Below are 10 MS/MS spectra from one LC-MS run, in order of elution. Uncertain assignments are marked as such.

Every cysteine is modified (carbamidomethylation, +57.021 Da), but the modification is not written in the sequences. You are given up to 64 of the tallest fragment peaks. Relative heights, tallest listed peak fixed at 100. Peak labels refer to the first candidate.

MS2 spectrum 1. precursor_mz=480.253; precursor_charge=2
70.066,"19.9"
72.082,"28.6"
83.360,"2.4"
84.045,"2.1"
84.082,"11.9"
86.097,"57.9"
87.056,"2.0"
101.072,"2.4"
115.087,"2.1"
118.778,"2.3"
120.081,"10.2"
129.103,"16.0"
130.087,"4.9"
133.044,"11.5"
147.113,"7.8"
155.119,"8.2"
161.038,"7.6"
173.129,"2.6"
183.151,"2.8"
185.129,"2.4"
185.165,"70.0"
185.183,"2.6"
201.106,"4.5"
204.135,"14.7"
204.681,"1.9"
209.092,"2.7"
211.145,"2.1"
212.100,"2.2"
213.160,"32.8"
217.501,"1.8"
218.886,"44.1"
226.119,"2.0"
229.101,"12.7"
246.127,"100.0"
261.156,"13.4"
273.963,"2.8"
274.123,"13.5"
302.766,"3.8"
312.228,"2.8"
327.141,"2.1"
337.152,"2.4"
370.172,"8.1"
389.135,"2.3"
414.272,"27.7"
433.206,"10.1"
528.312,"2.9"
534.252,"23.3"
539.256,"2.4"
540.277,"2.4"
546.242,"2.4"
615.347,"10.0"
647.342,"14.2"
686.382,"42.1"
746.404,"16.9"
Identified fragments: 147.113 [y1], 204.135 [y2], 414.272 [y4], 528.312 [y5], 615.347 [y6], 686.382 [y7], 274.123 [b2], 546.242 [b5], 129.103 [y1-H2O], 130.087 [y1-NH3], 133.044 [a1], 246.127 [a2], 183.151 [internal-PI-CO], 185.129 [internal-IA], 211.145 [internal-PI], 370.172 [internal-ASNP], 70.066 [imm P], 84.082 [imm K-NH3], 86.097 [imm L/I], 87.056 [imm N]
Ranked matches:
1) CIASNPIGK	almost certain, 99%
Explained intensity: 51%
Residues the ladder does not order: C1-I2, P6-I7
Probably mixed in: VIVITGDNK [z=2] - 213.160 [b2], 261.156 [y2], 312.228 [b3], 433.206 [y4], 534.252 [y5], 746.404 [y7]

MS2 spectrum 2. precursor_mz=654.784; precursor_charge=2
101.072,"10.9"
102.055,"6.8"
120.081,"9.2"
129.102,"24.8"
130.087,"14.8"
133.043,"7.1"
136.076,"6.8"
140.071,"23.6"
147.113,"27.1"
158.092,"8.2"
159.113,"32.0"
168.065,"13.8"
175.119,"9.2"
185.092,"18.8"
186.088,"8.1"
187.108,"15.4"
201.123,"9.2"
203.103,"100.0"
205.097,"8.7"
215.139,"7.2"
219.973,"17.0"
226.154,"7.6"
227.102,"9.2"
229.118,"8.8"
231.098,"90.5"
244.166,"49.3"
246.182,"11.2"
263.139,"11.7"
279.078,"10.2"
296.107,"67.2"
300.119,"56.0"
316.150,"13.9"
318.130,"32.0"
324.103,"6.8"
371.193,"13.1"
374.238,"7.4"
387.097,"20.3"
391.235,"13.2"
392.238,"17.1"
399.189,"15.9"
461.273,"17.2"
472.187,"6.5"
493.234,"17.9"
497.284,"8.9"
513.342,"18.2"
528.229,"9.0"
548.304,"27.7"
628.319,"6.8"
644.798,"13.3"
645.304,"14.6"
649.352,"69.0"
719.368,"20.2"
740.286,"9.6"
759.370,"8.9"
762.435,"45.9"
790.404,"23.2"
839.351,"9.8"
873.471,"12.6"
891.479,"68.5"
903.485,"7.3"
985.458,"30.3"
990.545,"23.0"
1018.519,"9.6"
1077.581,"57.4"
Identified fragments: 147.113 [y1], 246.182 [y2], 497.284 [y4], 628.319 [y5], 759.370 [y6], 985.458 [y8], 493.234 [y8++], 324.103 [b2], 129.102 [y1-H2O], 130.087 [y1-NH3], 133.043 [a1], 296.107 [a2], 102.055 [imm E], 136.076 [imm Y]
Ranked matches:
1) CYPEMMHNVK	almost certain, 99%
Explained intensity: 18%
Residues the ladder does not order: C1-Y2, P3-E4, H7-N8
Probably mixed in: TESVEITSSQVK [z=2] - 231.098 [b2], 318.130 [b3], 374.238 [y3], 461.273 [y4], 548.304 [y5], 649.352 [y6], 762.435 [y7], 891.479 [y8], 990.545 [y9], 1077.581 [y10]

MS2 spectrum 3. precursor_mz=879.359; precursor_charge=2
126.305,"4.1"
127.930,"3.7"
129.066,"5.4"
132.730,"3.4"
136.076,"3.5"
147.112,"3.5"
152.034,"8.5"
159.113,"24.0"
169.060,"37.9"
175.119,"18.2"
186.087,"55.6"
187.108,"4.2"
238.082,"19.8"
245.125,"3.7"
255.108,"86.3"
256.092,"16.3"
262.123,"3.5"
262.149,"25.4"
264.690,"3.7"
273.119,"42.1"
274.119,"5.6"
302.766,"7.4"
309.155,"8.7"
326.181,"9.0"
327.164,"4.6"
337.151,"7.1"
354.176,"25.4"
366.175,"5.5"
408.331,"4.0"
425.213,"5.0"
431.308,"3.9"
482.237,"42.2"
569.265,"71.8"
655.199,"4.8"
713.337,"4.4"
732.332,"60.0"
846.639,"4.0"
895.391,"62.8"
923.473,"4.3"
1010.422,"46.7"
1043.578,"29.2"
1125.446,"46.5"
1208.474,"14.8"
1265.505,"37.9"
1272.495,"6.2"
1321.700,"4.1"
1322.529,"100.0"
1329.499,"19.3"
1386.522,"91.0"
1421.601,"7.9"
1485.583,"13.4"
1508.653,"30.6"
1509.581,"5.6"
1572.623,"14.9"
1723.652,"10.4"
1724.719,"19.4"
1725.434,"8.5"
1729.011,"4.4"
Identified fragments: 175.119 [y1], 262.149 [y2], 425.213 [y3], 482.237 [y4], 569.265 [y5], 732.332 [y6], 895.391 [y7], 1010.422 [y8], 1125.446 [y9], 1272.495 [y10], 1329.499 [y11], 1386.522 [y12], 1485.583 [y13], 1572.623 [y14], 186.087 [b2], 273.119 [b3], 1265.505 [y11-CH4SO], 1322.529 [y12-CH4SO], 1421.601 [y13-CH4SO], 169.060 [b2-NH3], 255.108 [b3-H2O], 256.092 [b3-NH3], 354.176 [b4-H2O], 245.125 [a3], 159.113 [internal-SV-CO], 187.108 [internal-SV], 136.076 [imm Y]
Ranked matches:
1) GQSVGGM(ox)DDYYSGYSR	almost certain, 99%
Explained intensity: 79%
Residues the ladder does not order: G1-Q2

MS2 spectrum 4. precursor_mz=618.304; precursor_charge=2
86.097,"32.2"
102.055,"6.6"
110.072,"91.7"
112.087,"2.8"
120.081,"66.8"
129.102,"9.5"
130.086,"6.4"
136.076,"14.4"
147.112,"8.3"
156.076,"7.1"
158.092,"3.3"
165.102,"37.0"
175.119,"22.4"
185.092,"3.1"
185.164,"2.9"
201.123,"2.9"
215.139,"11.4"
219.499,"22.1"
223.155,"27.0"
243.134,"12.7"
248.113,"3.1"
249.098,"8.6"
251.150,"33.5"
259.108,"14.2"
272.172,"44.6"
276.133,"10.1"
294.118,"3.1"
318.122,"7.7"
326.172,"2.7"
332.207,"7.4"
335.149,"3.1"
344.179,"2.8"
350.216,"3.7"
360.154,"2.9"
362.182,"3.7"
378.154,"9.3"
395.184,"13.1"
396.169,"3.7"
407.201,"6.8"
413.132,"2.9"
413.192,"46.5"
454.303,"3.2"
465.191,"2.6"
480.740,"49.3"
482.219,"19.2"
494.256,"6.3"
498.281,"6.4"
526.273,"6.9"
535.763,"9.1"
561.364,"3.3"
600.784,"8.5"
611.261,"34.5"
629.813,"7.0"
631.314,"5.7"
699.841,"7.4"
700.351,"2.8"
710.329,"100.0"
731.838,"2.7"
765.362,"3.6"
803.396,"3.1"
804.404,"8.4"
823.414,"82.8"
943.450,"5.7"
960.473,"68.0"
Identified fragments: 175.119 [y1], 335.149 [y2], 482.219 [y3], 611.261 [y4], 710.329 [y5], 823.414 [y6], 960.473 [y7], 480.740 [y7++], 276.133 [b2], 413.192 [b3], 526.273 [b4], 158.092 [y1-NH3], 318.122 [y2-NH3], 465.191 [y3-NH3], 943.450 [y7-NH3], 535.763 [y8-H2O++], 259.108 [b2-NH3], 395.184 [b3-H2O], 396.169 [b3-NH3], 498.281 [a4], 223.155 [internal-HL-CO], 251.150 [internal-HL], 350.216 [internal-HLV], 86.097 [imm L/I], 102.055 [imm E], 110.072 [imm H], 112.087 [imm R-NH3], 120.081 [imm F]
Ranked matches:
1) FQHLVEFCR	almost certain, 99%
Explained intensity: 72%
Residues the ladder does not order: F1-Q2

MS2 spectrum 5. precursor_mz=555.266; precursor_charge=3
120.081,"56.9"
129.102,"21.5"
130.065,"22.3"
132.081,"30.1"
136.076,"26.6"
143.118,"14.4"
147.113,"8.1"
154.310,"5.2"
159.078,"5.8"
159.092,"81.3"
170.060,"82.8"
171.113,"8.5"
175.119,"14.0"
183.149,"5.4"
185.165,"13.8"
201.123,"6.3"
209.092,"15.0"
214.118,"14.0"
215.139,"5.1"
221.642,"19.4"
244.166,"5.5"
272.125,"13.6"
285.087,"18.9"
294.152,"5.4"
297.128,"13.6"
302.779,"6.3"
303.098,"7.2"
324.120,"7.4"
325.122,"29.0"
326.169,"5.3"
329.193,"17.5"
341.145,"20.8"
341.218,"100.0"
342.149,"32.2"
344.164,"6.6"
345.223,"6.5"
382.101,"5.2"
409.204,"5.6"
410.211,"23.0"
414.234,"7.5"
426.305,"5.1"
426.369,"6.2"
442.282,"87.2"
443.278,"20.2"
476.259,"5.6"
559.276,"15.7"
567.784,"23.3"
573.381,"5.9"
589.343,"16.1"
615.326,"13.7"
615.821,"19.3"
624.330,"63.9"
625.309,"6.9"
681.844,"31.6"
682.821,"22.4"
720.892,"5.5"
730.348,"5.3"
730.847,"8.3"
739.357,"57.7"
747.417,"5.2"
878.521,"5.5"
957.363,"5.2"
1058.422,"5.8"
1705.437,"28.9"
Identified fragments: 345.223 [y3], 442.282 [y4], 221.642 [y4++], 589.343 [y5], 747.417 [y7], 624.330 [y11++], 681.844 [y12++], 739.357 [y13++], 615.326 [y11-H2O++], 615.821 [y11-NH3++], 730.348 [y13-H2O++], 730.847 [y13-NH3++], 342.149 [b5-H2O++], 957.363 [b8-NH3], 1058.422 [b9-NH3], 159.078 [internal-GT], 120.081 [imm F], 159.092 [imm W]
Ranked matches:
1) WDDQRESGTFPGRI	almost certain, 99%
Explained intensity: 41%
Residues the ladder does not order: Q4-S7, G8-T9, G12-I14

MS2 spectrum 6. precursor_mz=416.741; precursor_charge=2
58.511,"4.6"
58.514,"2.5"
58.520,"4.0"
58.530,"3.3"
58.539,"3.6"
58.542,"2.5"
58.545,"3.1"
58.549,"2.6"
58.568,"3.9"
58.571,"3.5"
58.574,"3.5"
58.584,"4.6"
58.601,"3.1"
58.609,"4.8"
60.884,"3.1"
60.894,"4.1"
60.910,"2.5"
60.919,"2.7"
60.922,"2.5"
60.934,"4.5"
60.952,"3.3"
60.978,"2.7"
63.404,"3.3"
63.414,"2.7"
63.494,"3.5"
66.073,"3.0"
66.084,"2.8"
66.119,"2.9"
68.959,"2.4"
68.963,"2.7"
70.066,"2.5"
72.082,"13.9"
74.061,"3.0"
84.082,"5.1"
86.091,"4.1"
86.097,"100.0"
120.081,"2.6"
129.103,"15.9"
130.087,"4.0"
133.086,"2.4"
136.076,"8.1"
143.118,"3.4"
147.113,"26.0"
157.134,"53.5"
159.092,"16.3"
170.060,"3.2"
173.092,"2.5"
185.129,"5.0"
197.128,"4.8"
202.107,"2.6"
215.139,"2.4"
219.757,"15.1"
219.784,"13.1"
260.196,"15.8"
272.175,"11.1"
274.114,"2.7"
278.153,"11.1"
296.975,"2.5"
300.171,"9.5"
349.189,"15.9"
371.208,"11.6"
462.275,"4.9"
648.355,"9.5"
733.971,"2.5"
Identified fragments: 147.113 [y1], 278.153 [y2], 349.189 [y3], 462.275 [y4], 648.355 [y5], 185.129 [b2], 371.208 [b3], 129.103 [y1-H2O], 130.087 [y1-NH3], 157.134 [a2], 272.175 [internal-LW-CO], 300.171 [internal-LW], 84.082 [imm K-NH3], 86.097 [imm L/I], 159.092 [imm W]
Ranked matches:
1) ALWIAMK	almost certain, 99%
Explained intensity: 59%
Residues the ladder does not order: A1-L2

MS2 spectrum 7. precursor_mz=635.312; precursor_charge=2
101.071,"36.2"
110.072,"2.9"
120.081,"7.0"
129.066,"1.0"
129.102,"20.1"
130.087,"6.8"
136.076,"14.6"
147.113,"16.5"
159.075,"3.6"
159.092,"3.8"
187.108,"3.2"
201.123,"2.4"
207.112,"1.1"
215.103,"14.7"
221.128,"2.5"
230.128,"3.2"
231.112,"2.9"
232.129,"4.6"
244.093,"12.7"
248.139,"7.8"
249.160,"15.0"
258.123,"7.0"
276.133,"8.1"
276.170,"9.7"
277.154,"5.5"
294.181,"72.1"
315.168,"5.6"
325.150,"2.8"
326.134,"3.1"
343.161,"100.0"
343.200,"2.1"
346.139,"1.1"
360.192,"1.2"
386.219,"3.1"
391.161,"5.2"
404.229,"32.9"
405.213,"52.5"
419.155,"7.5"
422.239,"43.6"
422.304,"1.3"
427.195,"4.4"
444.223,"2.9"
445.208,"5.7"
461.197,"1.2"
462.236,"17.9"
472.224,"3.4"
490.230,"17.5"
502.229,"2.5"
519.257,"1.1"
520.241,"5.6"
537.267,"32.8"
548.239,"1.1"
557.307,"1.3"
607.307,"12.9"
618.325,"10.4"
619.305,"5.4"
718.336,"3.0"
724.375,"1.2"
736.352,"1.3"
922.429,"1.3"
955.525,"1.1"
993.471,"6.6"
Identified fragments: 147.113 [y1], 607.307 [y5], 736.352 [y6], 922.429 [y7], 993.471 [y8], 277.154 [b2], 129.102 [y1-H2O], 130.087 [y1-NH3], 405.213 [y3-H2O], 718.336 [y6-H2O], 249.160 [a2], 120.081 [imm F], 136.076 [imm Y], 159.092 [imm W]
Ranked matches:
1) LYAWEPSFEK	highly likely, 90%
2) LYAWEPSEFK	less likely, 10%
These differ by one swap of neighbours.
Explained intensity: 24%
Residues the ladder does not order: L1-Y2, P6-E9

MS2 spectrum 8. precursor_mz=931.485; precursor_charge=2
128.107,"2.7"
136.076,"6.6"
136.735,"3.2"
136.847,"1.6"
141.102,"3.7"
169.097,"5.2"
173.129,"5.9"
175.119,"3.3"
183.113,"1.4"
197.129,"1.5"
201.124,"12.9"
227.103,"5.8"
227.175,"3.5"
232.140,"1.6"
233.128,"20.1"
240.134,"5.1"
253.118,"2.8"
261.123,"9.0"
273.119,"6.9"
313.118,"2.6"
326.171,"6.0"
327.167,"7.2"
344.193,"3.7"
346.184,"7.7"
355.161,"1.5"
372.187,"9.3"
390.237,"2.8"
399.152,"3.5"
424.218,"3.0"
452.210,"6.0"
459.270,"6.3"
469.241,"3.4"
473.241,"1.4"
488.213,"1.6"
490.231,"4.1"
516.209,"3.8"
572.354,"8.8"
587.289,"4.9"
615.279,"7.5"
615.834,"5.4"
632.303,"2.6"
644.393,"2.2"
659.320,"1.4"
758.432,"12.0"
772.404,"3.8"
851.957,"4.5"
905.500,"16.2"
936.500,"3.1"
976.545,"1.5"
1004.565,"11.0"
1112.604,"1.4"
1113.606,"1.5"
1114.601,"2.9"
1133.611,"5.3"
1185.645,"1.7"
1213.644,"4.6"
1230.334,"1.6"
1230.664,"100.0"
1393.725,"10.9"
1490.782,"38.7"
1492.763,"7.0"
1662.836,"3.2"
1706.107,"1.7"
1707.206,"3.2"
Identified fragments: 175.119 [y1], 232.140 [y2], 346.184 [y3], 459.270 [y4], 572.354 [y5], 758.432 [y6], 905.500 [y7], 1004.565 [y8], 1133.611 [y9], 1230.664 [y10], 615.834 [y10++], 1393.725 [y11], 1490.782 [y12], 201.124 [b2], 372.187 [b4], 469.241 [b5], 632.303 [b6], 1213.644 [y10-NH3], 183.113 [b2-H2O], 240.134 [b3-H2O], 355.161 [b4-NH3], 452.210 [b5-NH3], 615.279 [b6-NH3], 173.129 [a2], 344.193 [a4], 227.103 [internal-PE], 227.175 [internal-LI], 233.128 [internal-PY-CO], 261.123 [internal-PY], 273.119 [internal-TGN], 326.171 [internal-PEV], 473.241 [internal-PEVF], 659.320 [internal-PEVFW], 772.404 [internal-PEVFWL], 136.076 [imm Y]
Ranked matches:
1) VTGNPYPEVFWLINGR	almost certain, 99%
Explained intensity: 80%
Residues the ladder does not order: V1-T2, G3-N4

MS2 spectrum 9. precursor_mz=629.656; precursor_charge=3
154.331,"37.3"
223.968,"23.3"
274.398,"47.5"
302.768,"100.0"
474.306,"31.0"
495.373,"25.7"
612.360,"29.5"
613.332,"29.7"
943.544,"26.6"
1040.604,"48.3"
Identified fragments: 474.306 [y4], 943.544 [y8], 1040.604 [y9]
Ranked matches:
1) DCETDIIPNILESIVR	about even, 60%

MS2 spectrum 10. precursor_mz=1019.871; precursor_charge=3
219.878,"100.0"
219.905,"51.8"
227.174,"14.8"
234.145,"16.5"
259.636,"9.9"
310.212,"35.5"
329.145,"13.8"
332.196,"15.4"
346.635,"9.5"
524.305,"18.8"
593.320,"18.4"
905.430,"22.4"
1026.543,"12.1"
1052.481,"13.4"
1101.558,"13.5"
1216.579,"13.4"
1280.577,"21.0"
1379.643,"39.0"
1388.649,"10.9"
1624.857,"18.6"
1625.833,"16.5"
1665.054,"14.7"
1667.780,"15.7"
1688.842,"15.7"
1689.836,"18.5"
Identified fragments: 234.145 [y2], 905.430 [y8], 1280.577 [y11], 1379.643 [y12], 1688.842 [y15], 332.196 [b3], 1101.558 [y10-CH4SO], 1216.579 [y11-CH4SO], 1624.857 [y15-CH4SO], 310.212 [internal-LPV], 329.145 [internal-AQE], 524.305 [internal-PVIVD], 1689.836 [y15 M+1]
Ranked matches:
1) LAFLNVQAAQEALPVIVDIM(ox)GEELGWSK	highly likely, 90%
Explained intensity: 48%
Residues the ladder does not order: L1-F3, L4-L13, P14-I16, D18-M20, G21-W26, S27-K28

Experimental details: Biological source: Drosophila melanogaster. The digest was prepared with trypsin. MS instrument: Q Exactive HF | fragmentation: HCD.